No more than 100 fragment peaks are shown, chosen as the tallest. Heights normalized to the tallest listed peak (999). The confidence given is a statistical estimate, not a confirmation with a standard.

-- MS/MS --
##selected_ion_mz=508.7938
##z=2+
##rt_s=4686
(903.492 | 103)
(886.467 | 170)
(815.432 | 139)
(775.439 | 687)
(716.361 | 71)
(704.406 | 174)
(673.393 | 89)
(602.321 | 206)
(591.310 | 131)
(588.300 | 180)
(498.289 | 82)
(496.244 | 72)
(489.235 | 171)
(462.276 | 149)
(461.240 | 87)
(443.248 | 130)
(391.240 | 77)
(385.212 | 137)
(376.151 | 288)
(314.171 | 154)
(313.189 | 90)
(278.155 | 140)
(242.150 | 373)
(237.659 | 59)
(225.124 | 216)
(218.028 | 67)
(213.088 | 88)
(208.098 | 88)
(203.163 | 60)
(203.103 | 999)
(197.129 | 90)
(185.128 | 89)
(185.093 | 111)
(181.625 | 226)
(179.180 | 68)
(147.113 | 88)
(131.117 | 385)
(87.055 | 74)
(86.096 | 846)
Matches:
  LQALEALMK	very strong
Error: -0.5 ppm; Bonds covered: 8 of 8; Observed mass: 1015.573 Da; Residues whose order the peaks leave open: none
Matched peaks: y1 at 147.113, y2 at 278.155, y3 at 391.240, y4 at 462.276, y5 at 591.310, y6 at 704.406, y7 at 775.439, y8 at 903.492, b2 at 242.150, b3 at 313.189, y8-NH3 at 886.467, y8-H2O²⁺ at 443.248, b2-NH3 at 225.124, internal AL at 185.128, internal ALE at 314.171, internal ALEA at 385.212, imm. L/I at 86.096

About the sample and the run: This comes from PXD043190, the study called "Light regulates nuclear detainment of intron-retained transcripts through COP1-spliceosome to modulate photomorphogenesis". The material is from Arabidopsis thaliana. Experimental condition: genotype: DCS3 overexpression (HA tag); treatment: immunoprecipitation bait DCS3 (HA tag). Proteins were digested with trypsin. The instrument was Orbitrap Fusion, and the fragmentation method was HCD.